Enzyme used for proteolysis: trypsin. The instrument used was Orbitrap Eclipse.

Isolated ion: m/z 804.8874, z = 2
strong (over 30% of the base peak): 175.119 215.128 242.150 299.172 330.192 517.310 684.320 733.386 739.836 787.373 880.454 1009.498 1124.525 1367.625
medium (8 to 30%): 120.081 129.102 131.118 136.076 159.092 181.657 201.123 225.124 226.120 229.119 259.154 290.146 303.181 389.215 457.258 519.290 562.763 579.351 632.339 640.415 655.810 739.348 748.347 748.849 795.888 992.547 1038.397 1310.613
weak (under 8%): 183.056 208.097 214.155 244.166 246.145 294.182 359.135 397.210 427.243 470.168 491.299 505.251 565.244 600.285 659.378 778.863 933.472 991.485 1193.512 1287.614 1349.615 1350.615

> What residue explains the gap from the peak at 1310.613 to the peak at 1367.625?
The two peaks differ by 57.012; this matches glycine (G), residue mass 57.021.

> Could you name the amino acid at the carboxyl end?
Arginine, symbol R.

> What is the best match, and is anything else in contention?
{"LQGWDEFTDKVDR": "confident"}

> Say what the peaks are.
175.12 y1
290.15 y2
389.22 y3
517.31 y4
632.34 y5
733.39 y6
880.45 y7
1009.50 y8
505.25 y8²⁺
1124.53 y9
562.76 y9²⁺
1310.61 y10
655.81 y10²⁺
1367.63 y11
684.32 y11²⁺
748.35 y12²⁺
242.15 b2
299.17 b3
600.29 b5
991.49 y8-H2O
1349.62 y11-H2O
739.35 y12-H2O²⁺
739.84 y12-NH3²⁺
225.12 b2-NH3
214.16 a2
795.89 p-H2O²⁺
359.14 int. GWD
120.08 F immonium
159.09 W immonium
748.85 y12²⁺ isotope
1350.62 y11-H2O isotope

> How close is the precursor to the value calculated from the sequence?
Taking 804.8863 as the calculated m/z, the error equals +1.4 ppm.

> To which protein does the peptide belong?
S-adenosylmethionine-dependent methyltransferase UmaA (umaA, Q6MX39), residues 119 to 131.

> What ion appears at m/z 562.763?
m/z 562.763 is labelled y9²⁺, which refers to the last 9 residues (DEFTDKVDR), charge 2+.

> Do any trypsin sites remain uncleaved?
1, located after K10.